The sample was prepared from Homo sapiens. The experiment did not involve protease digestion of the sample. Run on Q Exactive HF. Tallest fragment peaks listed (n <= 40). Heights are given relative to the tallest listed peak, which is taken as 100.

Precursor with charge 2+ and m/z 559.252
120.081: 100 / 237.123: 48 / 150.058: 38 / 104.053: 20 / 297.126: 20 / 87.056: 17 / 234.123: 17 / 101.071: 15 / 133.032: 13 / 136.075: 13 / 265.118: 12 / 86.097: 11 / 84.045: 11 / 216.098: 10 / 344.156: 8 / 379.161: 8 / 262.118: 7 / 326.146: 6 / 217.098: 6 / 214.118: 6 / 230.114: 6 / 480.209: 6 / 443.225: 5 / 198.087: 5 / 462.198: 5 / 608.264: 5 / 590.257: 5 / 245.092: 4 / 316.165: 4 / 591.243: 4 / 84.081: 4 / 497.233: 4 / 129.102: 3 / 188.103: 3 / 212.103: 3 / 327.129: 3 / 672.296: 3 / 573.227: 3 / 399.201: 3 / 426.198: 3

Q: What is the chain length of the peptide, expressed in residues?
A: Residues: 9.

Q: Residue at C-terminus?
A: Methionine (M).

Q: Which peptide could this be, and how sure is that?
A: {"TYNTQVNFM": "very strong"}

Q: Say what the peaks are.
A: 84.045 immonium Q-NH3; 87.056 immonium N; 101.071 immonium Q; 104.053 immonium M; 120.081 immonium F; 136.075 immonium Y; 150.058 y1; 188.103 NT-CO internal; 198.087 NT-H2O internal; 212.103 TQ-H2O internal; 214.118 VN internal; 216.098 NT internal; 230.114 TQ internal; 234.123 NF-CO internal; 237.123 a2; 262.118 NF internal; 265.118 b2; 297.126 y2; 326.146 NTQ-H2O internal; 344.156 NTQ internal; 379.161 b3; 443.225 NTQV internal; 462.198 b4-H2O; 480.209 b4; 590.257 b5-H2O; 591.243 b5-NH3; 608.264 b5

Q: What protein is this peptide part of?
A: Pre-mRNA-splicing factor SYF1 (XAB2, Q9HCS7), residues 733 to 741.